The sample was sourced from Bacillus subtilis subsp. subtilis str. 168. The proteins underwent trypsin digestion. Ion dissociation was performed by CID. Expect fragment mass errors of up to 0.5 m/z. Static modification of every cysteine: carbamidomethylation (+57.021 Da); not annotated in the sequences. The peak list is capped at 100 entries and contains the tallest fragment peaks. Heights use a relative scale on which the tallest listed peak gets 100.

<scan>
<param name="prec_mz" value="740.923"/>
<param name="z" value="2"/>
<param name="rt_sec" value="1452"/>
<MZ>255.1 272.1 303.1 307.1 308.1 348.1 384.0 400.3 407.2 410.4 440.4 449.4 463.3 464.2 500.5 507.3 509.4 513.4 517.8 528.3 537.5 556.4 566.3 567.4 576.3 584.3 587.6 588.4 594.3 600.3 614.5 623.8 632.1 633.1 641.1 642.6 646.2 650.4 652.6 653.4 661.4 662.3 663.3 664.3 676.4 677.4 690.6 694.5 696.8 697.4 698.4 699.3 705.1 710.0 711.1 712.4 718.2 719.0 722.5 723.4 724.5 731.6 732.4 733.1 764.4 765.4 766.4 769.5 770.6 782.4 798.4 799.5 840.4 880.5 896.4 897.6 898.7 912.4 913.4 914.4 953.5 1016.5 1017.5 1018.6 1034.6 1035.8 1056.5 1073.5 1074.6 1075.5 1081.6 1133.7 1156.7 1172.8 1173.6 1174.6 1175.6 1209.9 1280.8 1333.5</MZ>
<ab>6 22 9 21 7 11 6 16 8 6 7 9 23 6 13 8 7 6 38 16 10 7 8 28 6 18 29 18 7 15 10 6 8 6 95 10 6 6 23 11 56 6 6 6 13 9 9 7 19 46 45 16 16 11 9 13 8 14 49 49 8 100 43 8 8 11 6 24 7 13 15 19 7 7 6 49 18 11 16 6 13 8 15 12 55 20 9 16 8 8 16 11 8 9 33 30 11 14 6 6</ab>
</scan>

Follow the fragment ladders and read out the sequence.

For precursor m/z 740.923 and charge 2+: neutral mass 1479.831 Da.

y-ion series, C-terminus onward, starting at 19.018 (water plus a proton):
y2 272.1: +253.1 = tentatively P + R, order unknown
y3 400.3: +128.2 = K/Q
y4 528.3: +128.0 = K/Q
y6 769.5: +241.2 = tentatively K/Q + L/I, order unknown
y7 897.6: +128.1 = K/Q
y8 1034.6: +137.0 = H
y9 1133.7: +99.1 = V
y10 1280.8: +147.1 = F
Beyond the last y ion, up to the whole peptide (MH+): 200.0 = tentatively A + E, or L/I + S, or T + V, order unknown

b series (read from the N-terminus; start 1.007, a proton):
b 348.1: +347.1 = a gap of unknown composition
b 584.3: +236.2 = tentatively H + V, order unknown
b 712.4: +128.1 = K/Q
b 840.4: +128.0 = K/Q
b 953.5: +113.1 = L/I
b 1081.6: +128.1 = K/Q
Step from the final b ion to the whole peptide (MH+ - H2O): 381.2 = a gap of unknown composition

Reading, N- to C-terminus: [200.0]FVH(K/Q)(K/Q)L(K/Q)(K/Q)[253.1] (unresolved stretches are given as masses). Read L as L or I.

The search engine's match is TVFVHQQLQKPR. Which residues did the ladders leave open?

TV accounts for the 200.0 gap (calc. 200.116).
PR accounts for the 253.1 gap (calc. 253.154).
Total: 1479.831 Da calculated, 1479.831 Da from the precursor.

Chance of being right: 99%
Ion assignments: 255.1 is y2-17, 272.1 is y2, 348.1 is b3, 400.3 is y3, 449.4 is y7^2, 517.8 is y8^2, 528.3 is y4, 556.4 is a5, 566.3 is b5-18, 567.4 is y9^2, 584.3 is b5, 641.1 is y10^2, 690.6 is y11^2, 694.5 is b6-18, 712.4 is b6, 731.6 is prec-18^2, 769.5 is y6, 770.6 is y6+i, 840.4 is b7, 880.5 is y7-17, 897.6 is y7, 898.7 is y7+i, 953.5 is b8, 1016.5 is y8-18, 1017.5 is y8-17, 1018.6 is y8-17+i, 1034.6 is y8, 1035.8 is y8+i, 1081.6 is b9, 1133.7 is y9, 1280.8 is y10